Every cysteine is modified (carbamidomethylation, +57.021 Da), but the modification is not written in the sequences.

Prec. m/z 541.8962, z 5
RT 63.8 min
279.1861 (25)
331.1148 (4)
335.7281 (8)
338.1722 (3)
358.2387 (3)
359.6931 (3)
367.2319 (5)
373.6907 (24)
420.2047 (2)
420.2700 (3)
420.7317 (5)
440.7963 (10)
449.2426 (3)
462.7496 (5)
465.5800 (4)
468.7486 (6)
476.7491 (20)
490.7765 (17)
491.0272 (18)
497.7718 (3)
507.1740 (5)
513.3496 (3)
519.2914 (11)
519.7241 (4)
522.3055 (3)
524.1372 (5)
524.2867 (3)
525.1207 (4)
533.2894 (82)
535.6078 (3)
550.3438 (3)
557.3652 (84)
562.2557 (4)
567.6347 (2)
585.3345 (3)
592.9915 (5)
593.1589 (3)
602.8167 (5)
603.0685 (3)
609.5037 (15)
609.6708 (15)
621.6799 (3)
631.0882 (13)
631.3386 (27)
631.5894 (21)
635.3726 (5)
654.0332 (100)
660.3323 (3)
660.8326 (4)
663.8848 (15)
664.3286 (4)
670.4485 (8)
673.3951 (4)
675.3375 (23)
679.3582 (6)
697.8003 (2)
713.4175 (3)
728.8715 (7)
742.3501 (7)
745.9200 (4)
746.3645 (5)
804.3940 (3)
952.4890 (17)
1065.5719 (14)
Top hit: ALLTM[+15.9949]EAPVSLHPDDIRDEKVKVL 0.60
Precursor neutral mass: 2704.445 Da
Peak labels:
279.1861 (25) <?>
331.1148 (4) <?>
335.7281 (8) <?>
338.1722 (3) <?>
358.2387 (3) <y6^2>
359.6931 (3) <?>
367.2319 (5) <y9^3>
373.6907 (24) <?>
420.2047 (2) <?>
420.2700 (3) <?>
420.7317 (5) <?>
440.7963 (10) <?>
449.2426 (3) <?>
462.7496 (5) <?>
465.5800 (4) <?>
468.7486 (6) <?>
476.7491 (20) <?>
490.7765 (17) <?>
491.0272 (18) <?>
497.7718 (3) <?>
507.1740 (5) <?>
513.3496 (3) <?>
519.2914 (11) <?>
519.7241 (4) <?>
522.3055 (3) <?>
524.1372 (5) <?>
524.2867 (3) <?>
525.1207 (4) <?>
533.2894 (82) <?>
535.6078 (3) <?>
550.3438 (3) <y9^2>
557.3652 (84) <?>
562.2557 (4) <?>
567.6347 (2) <?>
585.3345 (3) <?>
592.9915 (5) <?>
593.1589 (3) <?>
602.8167 (5) <?>
603.0685 (3) <?>
609.5037 (15) <?>
609.6708 (15) <?>
621.6799 (3) <y16^3>
631.0882 (13) <?>
631.3386 (27) <b12-18^2>
631.5894 (21) <?>
635.3726 (5) <?>
654.0332 (100) <y17^3>
660.3323 (3) <?>
660.8326 (4) <?>
663.8848 (15) <?>
664.3286 (4) <b18^3>
670.4485 (8) <?>
673.3951 (4) <?>
675.3375 (23) <b6>
679.3582 (6) <?>
697.8003 (2) <?>
713.4175 (3) <?>
728.8715 (7) <?>
742.3501 (7) <?>
745.9200 (4) <?>
746.3645 (5) <?>
804.3940 (3) <?>
952.4890 (17) <?>
1065.5719 (14) <?>

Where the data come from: Taxonomy: Chlamydomonas reinhardtii. The sample: run type: fraction series; strain: UTEX 90; material: whole-cell native extract; treatment: DSSO crosslinking (0.5 mM, 1 hour); extract: size exclusion chromatography fraction of native extract; fraction: SEC fraction 19. The enzyme used for digestion was chymotrypsin. Mass spectrometer: Orbitrap Fusion Lumos. Fragmentation method: CID.